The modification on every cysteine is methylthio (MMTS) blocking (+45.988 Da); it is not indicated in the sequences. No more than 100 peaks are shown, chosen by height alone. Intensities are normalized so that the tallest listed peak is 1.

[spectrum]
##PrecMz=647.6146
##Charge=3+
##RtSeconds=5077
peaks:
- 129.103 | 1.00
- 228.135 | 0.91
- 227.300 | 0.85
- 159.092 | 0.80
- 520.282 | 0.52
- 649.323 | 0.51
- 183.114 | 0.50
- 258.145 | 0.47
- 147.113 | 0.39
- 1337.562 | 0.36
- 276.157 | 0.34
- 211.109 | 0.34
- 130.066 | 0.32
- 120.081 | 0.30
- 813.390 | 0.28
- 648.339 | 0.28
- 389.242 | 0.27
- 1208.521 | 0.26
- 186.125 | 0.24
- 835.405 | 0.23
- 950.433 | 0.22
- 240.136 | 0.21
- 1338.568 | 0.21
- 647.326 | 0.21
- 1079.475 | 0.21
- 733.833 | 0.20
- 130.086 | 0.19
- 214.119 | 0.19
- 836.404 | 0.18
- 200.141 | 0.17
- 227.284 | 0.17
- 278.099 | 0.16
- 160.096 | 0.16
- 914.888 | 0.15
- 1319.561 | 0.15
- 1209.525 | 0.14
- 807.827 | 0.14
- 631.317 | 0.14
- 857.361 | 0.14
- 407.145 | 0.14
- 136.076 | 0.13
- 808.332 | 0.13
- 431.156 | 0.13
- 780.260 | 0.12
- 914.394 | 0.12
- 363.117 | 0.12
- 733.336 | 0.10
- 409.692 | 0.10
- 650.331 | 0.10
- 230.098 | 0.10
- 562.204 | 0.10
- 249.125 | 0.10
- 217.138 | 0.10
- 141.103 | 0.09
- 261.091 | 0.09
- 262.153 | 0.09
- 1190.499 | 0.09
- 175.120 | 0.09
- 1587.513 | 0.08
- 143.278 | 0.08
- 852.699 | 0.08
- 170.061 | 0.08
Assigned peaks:
147.113 y1
276.157 y2
389.242 y3
520.282 y4
649.323 y5
835.405 y6
950.433 y7
1079.475 y8
1208.521 y9
1337.562 y10
807.827 y12++
857.361 y13++
914.394 y14++
228.135 b2
733.336 b6
129.103 y1-H2O
130.086 y1-NH3
258.145 y2-H2O
631.317 y5-H2O
409.692 y6-NH3++
1190.499 y9-H2O
1319.561 y10-H2O
211.109 b2-NH3
200.141 a2
186.125 int. NV-CO
214.119 int. NV
261.091 int. EM
278.099 int. CK
363.117 int. NVC
407.145 int. CKE
431.156 int. EDW
159.092 imm. W
160.096 imm. W isotope
650.331 y5 isotope
808.332 y12++ isotope
836.404 y6 isotope
914.888 y14++ isotope
1209.525 y9 isotope
1338.568 y10 isotope
Best hit: LNVCKEEEDWEMIEK
Posterior probability: 0.90
Other possibilities: -
Modified residues: only the fixed ones
Molecular formula: C82H129N19O29S3
Precursor error: -7.5 ppm
Intensity explained: 69%
Cleavages seen: 13 of 14
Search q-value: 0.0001
Precursor neutral mass: 1939.822 Da
Order taken from the database: C4-K5

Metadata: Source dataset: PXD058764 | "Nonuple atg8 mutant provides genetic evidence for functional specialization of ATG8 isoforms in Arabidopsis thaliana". The specimen is from Arabidopsis thaliana. Recorded for this sample: strain: Col-0; material: seedlings, 7-day-old; extract: streptavidin pull-down of biotinylated proteins, on-bead trypsin digest. Protease used: trypsin. Fragmentation by HCD; spectra measured on Orbitrap Exploris 480.